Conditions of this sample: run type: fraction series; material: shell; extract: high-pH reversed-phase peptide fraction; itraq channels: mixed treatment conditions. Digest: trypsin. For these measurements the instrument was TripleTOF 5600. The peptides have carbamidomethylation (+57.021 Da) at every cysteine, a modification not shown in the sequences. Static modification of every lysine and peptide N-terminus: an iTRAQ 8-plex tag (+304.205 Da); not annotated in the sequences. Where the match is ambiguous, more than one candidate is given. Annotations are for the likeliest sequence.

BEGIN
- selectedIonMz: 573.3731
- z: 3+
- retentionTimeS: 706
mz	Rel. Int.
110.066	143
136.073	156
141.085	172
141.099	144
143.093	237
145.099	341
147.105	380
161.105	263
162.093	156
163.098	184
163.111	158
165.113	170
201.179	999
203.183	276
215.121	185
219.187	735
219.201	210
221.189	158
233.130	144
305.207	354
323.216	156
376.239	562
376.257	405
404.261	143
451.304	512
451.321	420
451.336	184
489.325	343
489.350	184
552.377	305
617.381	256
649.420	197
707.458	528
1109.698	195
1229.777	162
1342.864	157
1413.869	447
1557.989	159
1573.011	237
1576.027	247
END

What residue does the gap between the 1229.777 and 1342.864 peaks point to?
Observed difference: 113.087. Matching residue: leucine or isoleucine (L/I). Residue mass: 113.084.

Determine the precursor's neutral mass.
Computed: 1717.097 Da. Method: (m/z − 1.00728) × 3.

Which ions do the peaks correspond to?
- 451.32: y1 +K
- 1229.78: y5
- 1342.86: y6 +I
- 376.26: b1 +A
- 489.33: b2 +I
- 617.38: b3 +Q

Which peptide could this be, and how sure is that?
AIQAFKK, probability 0.85; or none of these, probability 0.15

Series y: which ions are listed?
y1, y5 and y6.

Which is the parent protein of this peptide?
Lipoxygenase (Ahy_A09g045487, A0A445BMH5), residues 807 to 813; number of other genes with the same peptide: 3.

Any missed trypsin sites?
n = 1; after K6.